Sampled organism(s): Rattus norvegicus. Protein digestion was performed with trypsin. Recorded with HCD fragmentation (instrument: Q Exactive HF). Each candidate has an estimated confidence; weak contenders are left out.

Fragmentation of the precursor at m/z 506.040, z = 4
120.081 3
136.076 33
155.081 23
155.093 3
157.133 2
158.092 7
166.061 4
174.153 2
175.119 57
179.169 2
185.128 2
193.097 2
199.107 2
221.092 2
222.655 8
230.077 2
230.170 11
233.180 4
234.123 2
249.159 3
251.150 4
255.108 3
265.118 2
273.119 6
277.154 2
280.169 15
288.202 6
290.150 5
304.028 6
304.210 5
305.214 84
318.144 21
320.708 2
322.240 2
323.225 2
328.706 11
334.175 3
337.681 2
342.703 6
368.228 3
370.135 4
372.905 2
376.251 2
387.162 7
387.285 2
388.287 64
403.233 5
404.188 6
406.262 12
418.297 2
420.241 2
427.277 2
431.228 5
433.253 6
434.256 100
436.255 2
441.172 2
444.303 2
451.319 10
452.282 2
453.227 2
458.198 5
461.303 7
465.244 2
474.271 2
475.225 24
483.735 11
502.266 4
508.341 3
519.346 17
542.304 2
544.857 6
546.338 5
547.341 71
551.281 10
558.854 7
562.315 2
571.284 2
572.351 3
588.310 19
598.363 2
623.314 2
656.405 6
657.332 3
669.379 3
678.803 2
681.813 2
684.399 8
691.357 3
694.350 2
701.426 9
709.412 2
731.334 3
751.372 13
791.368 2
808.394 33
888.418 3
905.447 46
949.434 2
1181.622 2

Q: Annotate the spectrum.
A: y1+ = 175.119; y3+ = 404.188; y4+ = 475.225; y5+ = 588.310; y6+ = 751.372; y7+ = 808.394; y8+ = 905.447; y8++ = 453.227; y9++ = 669.379; b1+ = 434.256; b2+ = 547.341; b3+ = 684.399; b3++ = 342.703; b4++ = 558.854; b4+++ = 372.905; y1-NH3+ = 158.092; y2-NH3+ = 273.119; y3-NH3+ = 387.162; y4-NH3+ = 458.198; y5-NH3+ = 571.284; y7-NH3+ = 791.368; y8-NH3+ = 888.418; a1+ = 406.262; a2+ = 519.346; a3+ = 656.405; internal PG = 155.081; internal LA-CO = 157.133; internal LA = 185.128; internal GY-CO = 193.097; internal GY = 221.092; internal ND = 230.077; internal YL-CO = 249.159; internal IH = 251.150; internal YL = 277.154; internal PGY = 318.144; internal GYL = 334.175; internal PGYL = 431.228; internal PGYLA = 502.266; immonium Y = 136.076; tag ion = 305.214

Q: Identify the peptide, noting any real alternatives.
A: (tmtpro)-EIHK(tmtpro)PGYLANDR
Probability correct: 0.99